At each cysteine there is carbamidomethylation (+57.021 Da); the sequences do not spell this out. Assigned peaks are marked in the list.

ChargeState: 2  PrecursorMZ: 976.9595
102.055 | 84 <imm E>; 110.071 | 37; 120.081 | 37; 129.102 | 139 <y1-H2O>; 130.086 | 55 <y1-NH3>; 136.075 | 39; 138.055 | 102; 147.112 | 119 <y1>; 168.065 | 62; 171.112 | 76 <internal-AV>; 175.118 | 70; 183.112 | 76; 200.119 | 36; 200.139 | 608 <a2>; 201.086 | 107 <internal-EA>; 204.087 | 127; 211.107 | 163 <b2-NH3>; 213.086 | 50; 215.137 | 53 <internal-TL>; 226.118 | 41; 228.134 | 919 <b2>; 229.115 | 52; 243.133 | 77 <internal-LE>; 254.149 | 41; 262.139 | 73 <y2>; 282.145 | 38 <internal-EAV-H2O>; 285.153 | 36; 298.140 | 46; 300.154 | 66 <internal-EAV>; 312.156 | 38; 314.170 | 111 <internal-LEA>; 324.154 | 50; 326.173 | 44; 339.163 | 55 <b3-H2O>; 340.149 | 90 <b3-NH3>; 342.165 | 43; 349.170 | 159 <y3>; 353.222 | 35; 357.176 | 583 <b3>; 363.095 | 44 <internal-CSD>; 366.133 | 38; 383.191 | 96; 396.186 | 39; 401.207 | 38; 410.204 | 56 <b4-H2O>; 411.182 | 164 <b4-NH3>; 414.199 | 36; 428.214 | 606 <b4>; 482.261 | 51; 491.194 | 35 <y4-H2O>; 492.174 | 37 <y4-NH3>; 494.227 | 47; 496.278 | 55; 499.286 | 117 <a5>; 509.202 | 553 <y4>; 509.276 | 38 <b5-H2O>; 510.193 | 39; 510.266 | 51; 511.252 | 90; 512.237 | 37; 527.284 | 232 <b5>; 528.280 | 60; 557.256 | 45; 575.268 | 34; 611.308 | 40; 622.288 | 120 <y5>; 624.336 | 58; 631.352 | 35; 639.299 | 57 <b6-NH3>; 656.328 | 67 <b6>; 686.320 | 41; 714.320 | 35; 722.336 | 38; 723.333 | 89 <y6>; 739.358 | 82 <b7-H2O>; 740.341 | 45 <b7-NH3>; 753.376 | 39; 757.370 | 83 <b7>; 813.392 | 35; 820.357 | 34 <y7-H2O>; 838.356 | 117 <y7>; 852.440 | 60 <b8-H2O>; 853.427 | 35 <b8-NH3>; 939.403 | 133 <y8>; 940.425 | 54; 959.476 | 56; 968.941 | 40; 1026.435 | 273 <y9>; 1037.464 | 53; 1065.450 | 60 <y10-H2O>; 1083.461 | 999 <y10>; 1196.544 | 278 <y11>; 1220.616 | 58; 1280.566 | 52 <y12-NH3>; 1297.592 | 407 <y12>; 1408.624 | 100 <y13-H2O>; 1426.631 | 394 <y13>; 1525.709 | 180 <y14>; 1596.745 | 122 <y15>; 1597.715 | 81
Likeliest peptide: NLEAVETLGSTS[Formyl]TICSDK
How sure: probable, 85%
Mods: formylation on S12
Calculated monoisotopic mass: 1951.9045 Da
Precursor mass error: -0.0 ppm
Intensity explained: 79%
Backbone bonds with an ion: 16 of 17
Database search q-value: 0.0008
Precursor neutral mass: 1951.904 Da
Stretches of unproven order: N1-L2

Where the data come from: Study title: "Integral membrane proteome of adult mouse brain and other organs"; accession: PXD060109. Sample species: Mus musculus. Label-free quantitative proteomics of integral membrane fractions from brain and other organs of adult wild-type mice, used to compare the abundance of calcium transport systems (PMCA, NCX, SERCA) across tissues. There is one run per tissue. Sample details: genotype: wild type; material: forebrain; extract: integral membrane fraction (carbonate-extracted); time: adult. Protease for the digest: trypsin.